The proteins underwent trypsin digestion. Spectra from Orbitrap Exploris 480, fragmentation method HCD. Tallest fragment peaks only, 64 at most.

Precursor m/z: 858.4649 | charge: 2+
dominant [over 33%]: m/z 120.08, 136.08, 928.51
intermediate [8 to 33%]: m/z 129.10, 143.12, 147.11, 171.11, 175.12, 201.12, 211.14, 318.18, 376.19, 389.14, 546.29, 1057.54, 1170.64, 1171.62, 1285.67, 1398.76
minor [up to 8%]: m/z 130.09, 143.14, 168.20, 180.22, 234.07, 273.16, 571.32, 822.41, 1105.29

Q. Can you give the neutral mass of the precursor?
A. Take the m/z, subtract 1.00728, multiply what remains by 2, and you get 1714.915 Da.

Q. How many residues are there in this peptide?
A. 15 residues in total.

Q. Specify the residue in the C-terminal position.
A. R (arginine).

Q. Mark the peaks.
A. {"175.12": "y1", "928.51": "y8", "1057.54": "y9", "1170.64": "y10", "1285.67": "y11", "1398.76": "y12", "171.11": "b2", "318.18": "b3", "546.29": "b5", "143.12": "a2", "201.12": "int TV", "376.19": "int FLD", "120.08": "Imm-F"}

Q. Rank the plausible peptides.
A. AVFLDLEPTVIDEVR
Confidence in the match: very high
Runners-up: -

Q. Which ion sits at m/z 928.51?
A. The peak at m/z 928.51 is assigned to y8, which represents the last 8 residues (PTVIDEVR), charge 1+.